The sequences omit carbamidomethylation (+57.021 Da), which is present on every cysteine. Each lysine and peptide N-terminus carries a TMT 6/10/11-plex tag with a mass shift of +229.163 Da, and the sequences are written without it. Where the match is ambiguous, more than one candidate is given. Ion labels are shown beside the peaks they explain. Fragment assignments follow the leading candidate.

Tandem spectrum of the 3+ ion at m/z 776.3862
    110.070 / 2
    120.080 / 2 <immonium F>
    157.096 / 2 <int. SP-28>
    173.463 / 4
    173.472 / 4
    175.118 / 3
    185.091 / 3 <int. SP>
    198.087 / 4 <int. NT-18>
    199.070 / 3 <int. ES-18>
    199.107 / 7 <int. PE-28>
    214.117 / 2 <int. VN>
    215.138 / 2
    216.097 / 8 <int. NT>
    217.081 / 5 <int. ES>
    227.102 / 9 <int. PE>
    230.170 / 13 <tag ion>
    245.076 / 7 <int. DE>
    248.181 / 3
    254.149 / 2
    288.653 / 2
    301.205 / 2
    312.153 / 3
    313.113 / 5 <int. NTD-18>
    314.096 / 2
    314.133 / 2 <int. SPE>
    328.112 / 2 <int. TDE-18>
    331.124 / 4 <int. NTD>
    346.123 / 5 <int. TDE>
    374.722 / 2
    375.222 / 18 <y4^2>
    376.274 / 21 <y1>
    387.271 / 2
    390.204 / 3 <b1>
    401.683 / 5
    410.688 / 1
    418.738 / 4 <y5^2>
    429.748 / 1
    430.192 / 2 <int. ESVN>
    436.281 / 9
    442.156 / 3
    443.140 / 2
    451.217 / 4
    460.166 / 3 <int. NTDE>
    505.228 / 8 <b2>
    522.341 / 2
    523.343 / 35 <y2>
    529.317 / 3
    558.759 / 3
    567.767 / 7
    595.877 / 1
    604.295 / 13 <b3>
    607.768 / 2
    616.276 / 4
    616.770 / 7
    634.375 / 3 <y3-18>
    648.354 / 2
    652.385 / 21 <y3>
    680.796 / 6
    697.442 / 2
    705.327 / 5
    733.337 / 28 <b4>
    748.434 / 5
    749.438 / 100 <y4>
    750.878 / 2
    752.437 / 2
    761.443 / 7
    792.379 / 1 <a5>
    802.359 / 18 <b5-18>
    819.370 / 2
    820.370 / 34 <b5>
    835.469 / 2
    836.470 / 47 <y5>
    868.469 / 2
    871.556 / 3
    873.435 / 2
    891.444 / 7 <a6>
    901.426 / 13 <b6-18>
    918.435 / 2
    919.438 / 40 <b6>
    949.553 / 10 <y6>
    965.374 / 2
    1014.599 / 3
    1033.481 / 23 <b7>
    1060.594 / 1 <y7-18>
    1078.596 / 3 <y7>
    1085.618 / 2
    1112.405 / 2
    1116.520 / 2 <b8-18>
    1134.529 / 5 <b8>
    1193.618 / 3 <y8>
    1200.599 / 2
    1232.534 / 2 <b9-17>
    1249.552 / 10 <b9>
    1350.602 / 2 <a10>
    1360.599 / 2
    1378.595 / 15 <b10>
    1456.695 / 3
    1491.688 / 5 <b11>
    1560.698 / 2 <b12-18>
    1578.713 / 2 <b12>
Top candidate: CDVESVNTDELSPEFK
Confidence in the match: 99%
PTMs: only the fixed ones
Theoretical neutral mass: 2326.1404 Da
From protein: DUF8032 domain-containing protein (CTHT_0013980, G0S1L0)
Taxon: Chaetomium thermophilum
Neutral mass: 2326.137 Da
Order taken from the database: none
Likely interfering peptide: LGEPNQFYYDPELKR (3+), giving y1 at 175.118; b3 at 529.317; b6 at 868.469; y5 at 871.556; b10 at 1456.695

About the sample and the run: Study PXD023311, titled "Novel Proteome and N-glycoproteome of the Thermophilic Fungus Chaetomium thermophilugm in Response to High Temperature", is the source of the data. The sample analysed here came from Thermochaetoides thermophila. Sample details: strain: CGMCC 3.17990; material: mycelium; medium: CCM medium; time: 3 days growth; temperature: 30, 50 and 55 °C mixed in one TMT set; fraction: 3. Peptides were generated by digestion with trypsin. Setup: Q Exactive Plus, HCD.